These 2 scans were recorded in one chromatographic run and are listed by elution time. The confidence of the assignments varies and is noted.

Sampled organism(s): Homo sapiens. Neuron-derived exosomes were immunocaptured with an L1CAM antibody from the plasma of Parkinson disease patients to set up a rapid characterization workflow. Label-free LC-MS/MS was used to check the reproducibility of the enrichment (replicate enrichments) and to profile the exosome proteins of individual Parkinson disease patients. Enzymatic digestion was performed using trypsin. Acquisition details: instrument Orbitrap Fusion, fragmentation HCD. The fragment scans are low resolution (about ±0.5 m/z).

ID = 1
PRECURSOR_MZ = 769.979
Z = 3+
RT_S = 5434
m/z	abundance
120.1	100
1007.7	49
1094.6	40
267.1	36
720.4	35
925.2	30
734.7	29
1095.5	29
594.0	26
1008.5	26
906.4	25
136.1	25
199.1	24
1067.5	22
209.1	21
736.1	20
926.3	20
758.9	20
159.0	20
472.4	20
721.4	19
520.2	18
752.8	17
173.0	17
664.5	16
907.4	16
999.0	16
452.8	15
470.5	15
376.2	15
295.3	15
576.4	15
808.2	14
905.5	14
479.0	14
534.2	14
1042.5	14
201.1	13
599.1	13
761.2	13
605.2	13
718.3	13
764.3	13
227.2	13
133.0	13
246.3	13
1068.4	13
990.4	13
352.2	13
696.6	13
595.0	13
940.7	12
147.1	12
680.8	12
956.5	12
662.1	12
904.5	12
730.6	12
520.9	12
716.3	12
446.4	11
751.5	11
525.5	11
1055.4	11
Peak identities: y1 147.1 | y3 376.2 | y4++ 246.3 | y5 605.2 | y6 720.4 | y7 906.4 | y9 1094.6 | y12++ 758.9 | y17++ 1007.7 | b2 295.3 | b8++ 470.5 | b9 1067.5 | b9++ 534.2 | b9-H2O++ 525.5 | a2 267.1 | imm. F 120.1 | imm. W 159.0 | y6 13C 721.4 | y7 13C 907.4 | b9 13C 1068.4 | y9 13C 1095.5
Call: FFTSHN[+0.9840]GM[+15.9949]QFSTWDNDNDK
Confidence: more likely than not, 80%
Also possible: FFTSHNGM[+15.9949]Q[+0.9840]FSTWDNDNDK (less likely, 15%)
Precursor neutral mass: 2306.915 Da

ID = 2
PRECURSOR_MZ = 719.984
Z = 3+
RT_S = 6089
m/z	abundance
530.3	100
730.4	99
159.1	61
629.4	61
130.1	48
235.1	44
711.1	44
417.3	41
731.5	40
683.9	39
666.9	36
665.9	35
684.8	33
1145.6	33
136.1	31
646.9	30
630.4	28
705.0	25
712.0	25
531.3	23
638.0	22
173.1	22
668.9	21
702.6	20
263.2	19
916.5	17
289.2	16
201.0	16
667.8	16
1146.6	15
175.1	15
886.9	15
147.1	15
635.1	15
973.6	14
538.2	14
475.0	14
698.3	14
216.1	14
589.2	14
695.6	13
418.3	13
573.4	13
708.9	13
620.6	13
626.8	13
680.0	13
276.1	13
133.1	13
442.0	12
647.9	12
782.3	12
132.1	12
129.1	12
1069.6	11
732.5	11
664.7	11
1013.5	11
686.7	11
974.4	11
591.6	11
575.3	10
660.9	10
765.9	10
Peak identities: y1 175.1 | y2 289.2 | y3 417.3 | y4 530.3 | y5 629.4 | y6 730.4 | y7 916.5 | y8 973.6 | y10 1145.6 | y10++ 573.4 | y11++ 638.0 | b2 263.2 | b4 538.2 | b8 1013.5 | a2 235.1 | imm. Y 136.1 | imm. W 159.1 | y3 13C 418.3 | y4 13C 531.3 | y5 13C 630.4 | y6 13C 731.5 | y8 13C 974.4 | y10 13C 1146.6
Call: VYC[+57.0215]DMNTEN[+0.9840]GGWTVIQNR
Confidence: highly likely, 85%
Also possible: none close
Backbone bonds with an ion: 12 of 17
Precursor neutral mass: 2156.930 Da
Order not shown by the fragments: V1-Y2, C3-D4, M5-T7, N9-G10